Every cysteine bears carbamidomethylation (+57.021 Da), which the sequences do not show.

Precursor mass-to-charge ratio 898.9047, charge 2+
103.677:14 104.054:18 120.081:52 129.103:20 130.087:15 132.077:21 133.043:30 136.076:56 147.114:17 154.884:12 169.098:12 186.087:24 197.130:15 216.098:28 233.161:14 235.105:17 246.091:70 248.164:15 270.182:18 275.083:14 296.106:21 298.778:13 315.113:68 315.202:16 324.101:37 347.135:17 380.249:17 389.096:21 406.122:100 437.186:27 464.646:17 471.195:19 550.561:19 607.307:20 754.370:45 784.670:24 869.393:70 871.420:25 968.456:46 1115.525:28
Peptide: MNCYLFVDFGSTNTK
ID confidence: confident
PTMs: only the fixed ones
Formula: C79H117N19O25S2
Monoisotopic mass: 1795.7909 Da
Precursor error: +2.2 ppm
Share of listed intensity explained: 66%
Bond coverage: 9 of 14
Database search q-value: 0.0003
Protein: Glutamate mutase (mutL2, S5ZZA6)
Location: 1-15
Measured neutral mass: 1795.795 Da
Stretches of unproven order: M1-N2, Y4-L5, G10-N13
Peak annotations: 147.114 y_1, 248.164 y_2, 607.307 y_6, 754.370 y_7, 869.393 y_8, 968.456 y_9, 1115.525 y_10, 246.091 b_2, 406.122 b_3, 129.103 y_1-H2O, 130.087 y_1-NH3, 389.096 b_3-NH3, 216.098 internal-TN, 275.083 internal-NC, 296.106 internal-CY-CO, 324.101 internal-CY, 437.186 internal-CYL, 104.054 imm(M), 120.081 imm(F), 133.043 imm(C(cam)), 136.076 imm(Y)

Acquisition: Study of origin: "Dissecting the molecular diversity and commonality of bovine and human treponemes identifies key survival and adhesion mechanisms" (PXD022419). Sample details: organism: Treponema pedis; material: cell pellet. Protein cleavage by trypsin. MS used: Q Exactive.